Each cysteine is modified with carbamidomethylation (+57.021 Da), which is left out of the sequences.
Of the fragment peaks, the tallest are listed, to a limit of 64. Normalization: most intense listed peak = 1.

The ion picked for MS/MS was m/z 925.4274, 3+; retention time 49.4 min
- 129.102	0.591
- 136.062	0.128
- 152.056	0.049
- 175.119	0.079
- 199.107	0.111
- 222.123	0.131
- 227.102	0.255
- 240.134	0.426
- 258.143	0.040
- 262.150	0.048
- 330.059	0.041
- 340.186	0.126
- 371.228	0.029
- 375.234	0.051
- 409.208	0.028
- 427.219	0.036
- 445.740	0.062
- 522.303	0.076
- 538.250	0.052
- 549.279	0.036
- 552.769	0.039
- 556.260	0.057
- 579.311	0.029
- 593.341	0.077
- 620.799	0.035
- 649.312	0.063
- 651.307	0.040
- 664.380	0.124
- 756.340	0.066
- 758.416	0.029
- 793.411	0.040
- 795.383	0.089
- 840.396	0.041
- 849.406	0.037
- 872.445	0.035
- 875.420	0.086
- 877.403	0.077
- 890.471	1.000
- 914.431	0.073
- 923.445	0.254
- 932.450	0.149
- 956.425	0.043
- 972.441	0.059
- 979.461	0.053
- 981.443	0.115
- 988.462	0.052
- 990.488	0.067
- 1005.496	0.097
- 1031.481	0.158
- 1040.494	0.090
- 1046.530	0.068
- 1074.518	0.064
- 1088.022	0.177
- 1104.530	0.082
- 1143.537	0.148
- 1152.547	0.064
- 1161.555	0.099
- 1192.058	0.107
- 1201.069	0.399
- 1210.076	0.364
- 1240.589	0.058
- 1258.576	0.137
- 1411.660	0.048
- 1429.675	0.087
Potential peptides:
  EKPELSEPSHLNGPSS(ph)DPEAAFLSR (confidence 75%)
  EKPELSEPSHLNGPS(ph)SDPEAAFLSR (confidence 20%)
  EKPELSEPS(ph)HLNGPSSDPEAAFLSR (confidence 5%)
The doubt is over which residue is modified.
Taxon: Homo sapiens
Peak identities under the best match: 175.12 y1 +R | 262.15 y2 +S | 375.23 y3 +L | 522.30 y4 +F | 593.34 y5 +A | 664.38 y6 +A | 793.41 y7 +E | 890.47 y8 +P | 445.74 y8^2+ | 1005.50 y9 +D | 981.44 y18^2+ | 258.14 b2 +EK | 988.46 y9-NH3 | 1074.52 y10-H3PO4 | 1161.56 y11-H3PO4 | 1429.68 y14-H3PO4 | 932.45 y18-H3PO4^2+ | 972.44 y18-H2O^2+ | 1040.49 y20-H3PO4^2+ | 1210.08 y23-H3PO4^2+ | 240.13 b2-H2O | 579.31 b5-H2O | 795.38 b7-H2O | 979.46 b9-H2O | 199.11 internal-PE-CO | 227.10 internal-PE | 340.19 internal-PEL | 427.22 internal-PELS | 549.28 internal-PSHLN | 556.26 internal-PELSE

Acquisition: Material from Homo sapiens was analysed. Sample conditions: material: cancer cell line. The protease used was trypsin. Mass spectrometer: Q Exactive Plus.